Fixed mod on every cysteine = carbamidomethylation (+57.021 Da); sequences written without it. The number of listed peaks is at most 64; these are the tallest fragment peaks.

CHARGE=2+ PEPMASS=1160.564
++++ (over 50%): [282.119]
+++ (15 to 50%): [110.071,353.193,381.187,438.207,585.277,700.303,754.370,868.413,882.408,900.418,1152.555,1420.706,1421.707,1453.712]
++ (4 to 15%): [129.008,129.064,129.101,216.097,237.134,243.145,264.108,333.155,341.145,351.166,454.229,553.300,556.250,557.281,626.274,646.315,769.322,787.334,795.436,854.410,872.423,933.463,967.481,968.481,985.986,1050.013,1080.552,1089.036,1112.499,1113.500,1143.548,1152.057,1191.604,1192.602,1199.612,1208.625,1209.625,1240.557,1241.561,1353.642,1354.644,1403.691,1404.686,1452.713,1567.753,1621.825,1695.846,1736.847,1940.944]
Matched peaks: 110.071 = immonium H, 216.097 = SQ internal, 237.134 = HV internal, 243.145 = NK internal, 264.108 = b3-H2O, 282.119 = b3, 333.155 = y3-H2O, 341.145 = PDQ internal, 351.166 = y3, 353.193 = a4, 381.187 = b4, 438.207 = b5, 454.229 = LPDQ internal, 553.300 = PDQLV internal, 557.281 = a6, 585.277 = b6, 626.274 = y6, 700.303 = b7, 754.370 = y7, 769.322 = b8-H2O, 787.334 = b8, 868.413 = y8, 872.423 = a9, 882.408 = b9-H2O, 900.418 = b9, 967.481 = y9, 1112.499 = b11, 1113.500 = b11 isotope, 1152.057 = parent-NH3^2, 1152.555 = parent-NH3^2 isotope, 1191.604 = y11-NH3, 1192.602 = y11-NH3 isotope, 1208.625 = y11, 1240.557 = b12, 1241.561 = b12 isotope, 1353.642 = b13, 1420.706 = y13, 1452.713 = b14
Shortlist: {"SGHVGFDSLPDQLVNKSTSQGF": 0.99}
Calculated mass: 2319.1131 Da
Explained intensity: 72%
Bonds covered: 14 of 21
From protein: Septin-11 (SEPTIN11, Q9NVA2)
Protein positions: 19-40
Organism: Homo sapiens
Observed mass: 2319.113 Da

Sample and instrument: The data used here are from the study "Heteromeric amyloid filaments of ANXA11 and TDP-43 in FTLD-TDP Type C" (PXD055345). The sample is from Homo sapiens. Proteins were cut into peptides with chymotrypsin. Fragment spectra were generated by HCD and measured on Q Exactive Plus.